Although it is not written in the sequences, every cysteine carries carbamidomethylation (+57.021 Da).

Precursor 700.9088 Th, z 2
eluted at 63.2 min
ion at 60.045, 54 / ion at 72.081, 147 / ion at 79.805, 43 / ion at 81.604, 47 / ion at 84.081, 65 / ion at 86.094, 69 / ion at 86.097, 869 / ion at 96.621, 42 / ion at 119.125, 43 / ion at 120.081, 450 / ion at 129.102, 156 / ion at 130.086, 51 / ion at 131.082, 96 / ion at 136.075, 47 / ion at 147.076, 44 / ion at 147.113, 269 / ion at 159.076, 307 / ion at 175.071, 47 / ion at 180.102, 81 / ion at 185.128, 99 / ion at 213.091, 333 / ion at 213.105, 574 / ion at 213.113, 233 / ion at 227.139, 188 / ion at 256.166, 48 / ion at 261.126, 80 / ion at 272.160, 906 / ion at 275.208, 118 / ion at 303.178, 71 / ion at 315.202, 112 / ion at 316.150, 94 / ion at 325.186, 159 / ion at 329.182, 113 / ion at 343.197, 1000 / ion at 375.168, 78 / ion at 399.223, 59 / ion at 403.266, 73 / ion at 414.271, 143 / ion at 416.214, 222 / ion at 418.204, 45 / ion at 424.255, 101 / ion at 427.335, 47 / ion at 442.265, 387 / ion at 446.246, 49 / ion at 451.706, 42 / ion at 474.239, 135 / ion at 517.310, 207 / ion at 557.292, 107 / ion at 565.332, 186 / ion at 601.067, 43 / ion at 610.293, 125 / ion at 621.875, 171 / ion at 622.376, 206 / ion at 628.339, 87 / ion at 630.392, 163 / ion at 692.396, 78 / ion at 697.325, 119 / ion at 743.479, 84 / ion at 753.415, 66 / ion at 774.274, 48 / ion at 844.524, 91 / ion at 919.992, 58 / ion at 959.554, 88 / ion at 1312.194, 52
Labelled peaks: y1 +K = 147.113 | y2 +K = 275.208 | y3 +Q = 403.266 | y4 +N = 517.310 | y5 +L = 630.392 | y6 +I = 743.479 | y7 +T = 844.524 | y8 +D = 959.554 | y10 2+ +AV = 565.332 | y11 2+ +L = 621.875 | b2 +SA = 159.076 | b3 +L = 272.160 | b4 +A = 343.197 | b5 +V = 442.265 | b6 +D = 557.292 | y1-H2O = 129.102 | y1-NH3 = 130.086 | b4-H2O = 325.186 | b5-H2O = 424.255 | b8-H2O = 753.415 | a1 = 60.045 | a2 = 131.082 | a4 = 315.202 | a5 = 414.271 | p-NH3 2+ = 692.396 | int. AL = 185.128 | int. ALA = 256.166 | int. VDT = 316.150 | int. LAVD = 399.223 | immonium V = 72.081 | immonium K-NH3 = 84.081 | immonium L/I = 86.097 | y11 2+ isotope = 622.376
Candidates, best first: {"SALAVDTILNQKK": 0.99}
Modifications: none
Bonds covered: 11 of 12
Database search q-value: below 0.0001
Species: Cryptococcus neoformans
Residues whose order the peaks leave open: S1-A2

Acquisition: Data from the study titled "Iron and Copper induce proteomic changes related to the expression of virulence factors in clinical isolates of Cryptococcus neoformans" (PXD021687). Species: Cryptococcus neoformans VNI. Sample conditions: strain: clinical isolate 2807 (VNI); material: cytoplasmic protein extract of yeast cells; medium: minimal medium. Proteins were digested with trypsin. Data were collected on Q Exactive HF.